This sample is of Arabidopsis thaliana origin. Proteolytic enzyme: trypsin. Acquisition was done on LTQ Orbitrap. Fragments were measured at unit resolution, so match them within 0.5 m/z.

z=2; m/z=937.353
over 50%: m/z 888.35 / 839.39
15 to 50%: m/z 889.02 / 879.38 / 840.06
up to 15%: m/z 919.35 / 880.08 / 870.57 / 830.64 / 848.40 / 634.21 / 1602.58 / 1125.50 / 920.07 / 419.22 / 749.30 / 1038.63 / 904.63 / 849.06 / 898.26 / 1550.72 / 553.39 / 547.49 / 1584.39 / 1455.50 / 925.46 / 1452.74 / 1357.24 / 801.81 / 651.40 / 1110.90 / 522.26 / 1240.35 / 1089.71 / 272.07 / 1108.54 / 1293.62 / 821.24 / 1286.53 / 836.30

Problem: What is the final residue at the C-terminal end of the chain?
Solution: Arginine, R.

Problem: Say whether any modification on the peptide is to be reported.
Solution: Yes, specifically phosphorylation on S2 and phosphorylation on S3.

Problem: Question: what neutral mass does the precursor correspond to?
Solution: 1872.691 Da, where the mass equals 2 times (m/z − 1.00728).

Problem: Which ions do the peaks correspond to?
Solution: 419.22 -> y3, 522.26 -> b4-H3PO4, 547.49 -> y5, 634.21 -> y6, 651.40 -> b5-H3PO4, 749.30 -> b5, 836.30 -> b6, 839.39 -> b7-H3PO4, 888.35 -> parent-H3PO4 2+, 919.35 -> b7-H2O, 920.07 -> b7-NH3, 1038.63 -> y10, 1125.50 -> y11, 1240.35 -> b10, 1286.53 -> b12-H3PO4, 1452.74 -> y14-H3PO4, 1455.50 -> b13, 1550.72 -> y14, 1602.58 -> b14

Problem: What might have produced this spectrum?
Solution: RS[+79.9663]S[+79.9663]EESTSSESGAFPR
Probability correct: 0.99

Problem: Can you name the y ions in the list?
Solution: y3, y5, y6, y10, y11 and y14.

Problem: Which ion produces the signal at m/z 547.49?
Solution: The peak at m/z 547.49 is y5: the last 5 residues (GAFPR), charge 1+.